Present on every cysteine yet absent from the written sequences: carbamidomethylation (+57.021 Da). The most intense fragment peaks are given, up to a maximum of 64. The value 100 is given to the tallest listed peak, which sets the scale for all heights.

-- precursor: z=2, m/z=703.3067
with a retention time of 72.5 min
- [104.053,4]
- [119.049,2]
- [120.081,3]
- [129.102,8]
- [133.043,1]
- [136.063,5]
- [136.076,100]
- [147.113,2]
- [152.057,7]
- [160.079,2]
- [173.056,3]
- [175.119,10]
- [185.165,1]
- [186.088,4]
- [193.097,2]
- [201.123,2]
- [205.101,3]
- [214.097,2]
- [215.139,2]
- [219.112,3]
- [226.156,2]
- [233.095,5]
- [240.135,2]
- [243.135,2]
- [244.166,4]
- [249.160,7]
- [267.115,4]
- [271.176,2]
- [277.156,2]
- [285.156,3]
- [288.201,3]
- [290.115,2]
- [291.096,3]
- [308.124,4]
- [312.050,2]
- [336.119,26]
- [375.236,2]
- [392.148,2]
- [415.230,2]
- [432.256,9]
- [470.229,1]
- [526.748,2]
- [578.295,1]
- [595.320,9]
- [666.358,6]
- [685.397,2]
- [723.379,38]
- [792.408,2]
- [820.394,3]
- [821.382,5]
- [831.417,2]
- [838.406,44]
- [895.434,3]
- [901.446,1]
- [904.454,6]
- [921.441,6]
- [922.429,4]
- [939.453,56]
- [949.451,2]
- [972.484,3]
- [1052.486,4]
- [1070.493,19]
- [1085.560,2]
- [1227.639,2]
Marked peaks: 175.119 [y1] | 288.201 [y2] | 375.236 [y3] | 432.256 [y4] | 595.320 [y5] | 666.358 [y6] | 723.379 [y7] | 838.406 [y8] | 939.453 [y9] | 470.229 [y9(2+)] | 1070.493 [y10] | 173.056 [b2] | 336.119 [b3] | 271.176 [y2-NH3] | 415.230 [y4-NH3] | 578.295 [y5-NH3] | 820.394 [y8-H2O] | 821.382 [y8-NH3] | 921.441 [y9-H2O] | 922.429 [y9-NH3] | 1052.486 [y10-H2O] | 526.748 [y10-H2O(2+)] | 308.124 [a3] | 201.123 [SI internal] | 205.101 [MT-CO internal] | 233.095 [MT internal] | 104.053 [immonium M] | 136.076 [immonium Y]
Candidates, best first:
1. DGYMTN[Deamidated]GAYGSIR (almost certain)
Monoisotopic mass: 1404.5980 Da
Error: +0.6 ppm
Protein: Catalase (katA, A0AAI8ML34)

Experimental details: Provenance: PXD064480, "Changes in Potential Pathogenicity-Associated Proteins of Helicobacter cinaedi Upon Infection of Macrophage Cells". The sample derives from Helicobacter cinaedi CCUG 18818 = ATCC BAA-847. Conditions of this sample: strain: ATCC BAA-847. Enzyme used for proteolysis: trypsin. Spectra were acquired on Q Exactive HF.